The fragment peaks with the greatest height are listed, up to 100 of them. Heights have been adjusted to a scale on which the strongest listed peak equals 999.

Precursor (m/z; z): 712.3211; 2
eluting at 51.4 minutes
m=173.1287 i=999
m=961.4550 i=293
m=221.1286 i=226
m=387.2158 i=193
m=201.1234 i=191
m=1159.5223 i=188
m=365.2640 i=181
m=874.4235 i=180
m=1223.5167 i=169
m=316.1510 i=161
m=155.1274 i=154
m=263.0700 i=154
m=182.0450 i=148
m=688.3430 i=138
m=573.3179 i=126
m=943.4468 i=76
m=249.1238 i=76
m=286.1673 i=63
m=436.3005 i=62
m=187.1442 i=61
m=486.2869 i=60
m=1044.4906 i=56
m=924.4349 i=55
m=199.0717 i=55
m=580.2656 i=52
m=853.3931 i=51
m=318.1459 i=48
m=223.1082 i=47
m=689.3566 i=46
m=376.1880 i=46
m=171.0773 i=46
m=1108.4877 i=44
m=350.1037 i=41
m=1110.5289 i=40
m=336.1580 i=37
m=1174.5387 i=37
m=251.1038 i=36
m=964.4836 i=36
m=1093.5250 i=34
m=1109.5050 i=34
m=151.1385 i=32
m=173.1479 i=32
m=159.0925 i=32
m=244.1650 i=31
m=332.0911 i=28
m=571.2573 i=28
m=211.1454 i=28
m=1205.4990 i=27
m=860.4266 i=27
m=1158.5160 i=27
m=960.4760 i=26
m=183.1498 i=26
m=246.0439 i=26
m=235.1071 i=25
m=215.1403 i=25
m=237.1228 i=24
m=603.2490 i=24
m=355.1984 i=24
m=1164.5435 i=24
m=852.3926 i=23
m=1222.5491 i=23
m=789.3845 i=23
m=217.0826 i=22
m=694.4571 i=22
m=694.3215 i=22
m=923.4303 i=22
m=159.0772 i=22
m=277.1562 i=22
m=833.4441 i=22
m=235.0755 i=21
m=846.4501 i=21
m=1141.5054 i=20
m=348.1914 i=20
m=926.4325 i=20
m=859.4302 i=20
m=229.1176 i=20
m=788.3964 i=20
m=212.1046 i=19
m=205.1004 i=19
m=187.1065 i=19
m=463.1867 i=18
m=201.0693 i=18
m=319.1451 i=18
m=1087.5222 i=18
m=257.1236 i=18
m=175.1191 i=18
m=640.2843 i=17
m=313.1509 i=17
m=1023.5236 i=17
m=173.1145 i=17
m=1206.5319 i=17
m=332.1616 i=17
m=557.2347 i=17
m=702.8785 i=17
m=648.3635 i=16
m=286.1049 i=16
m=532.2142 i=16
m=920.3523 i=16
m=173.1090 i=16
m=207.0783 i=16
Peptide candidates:
#1 SIDM[+15.9949]SWDSVTMK[+8.0142] [almost certain, 99%]
Modified residues: oxidation on M4 and a heavy SILAC label on K12 | Calculated mass: 1422.6251 Da | Precursor error: +1.8 ppm | Share of listed intensity explained: 58% | Neutral mass: 1422.628 Da
Annotated peaks:
y1: 155.1274
y2: 286.1673
y3: 387.2158
y4: 486.2869
y5: 573.3179
y6: 688.3430
y7: 874.4235
y8: 961.4550
y9: 1108.4877
y10: 1223.5167
b2: 201.1234
b3: 316.1510
b4: 463.1867
y8-H2O: 943.4468
y9-CH4SO: 1044.4906
y10-CH4SO: 1159.5223
y10-H2O: 1205.4990
b8-H2O: 920.3523
a2: 173.1287
int(SV): 187.1065
int(M[+15.9949]S-CO): 207.0783
int(ID): 229.1176
int(M[+15.9949]S): 235.0755
int(DM[+15.9949]): 263.0700
int(DM[+15.9949]S-H2O): 332.0911
int(VTM): 332.1616
int(DM[+15.9949]S): 350.1037
W immonium: 159.0925

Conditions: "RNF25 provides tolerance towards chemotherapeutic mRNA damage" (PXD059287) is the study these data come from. Species of origin: Homo sapiens. Recorded for this sample: strain: HAP1; material: cells; dose: 5 µM; time: 4 hours; extract: diGly (ubiquitin remnant) peptide enrichment. The enzyme used for digestion was trypsin. Data were collected with HCD fragmentation on Q Exactive Plus.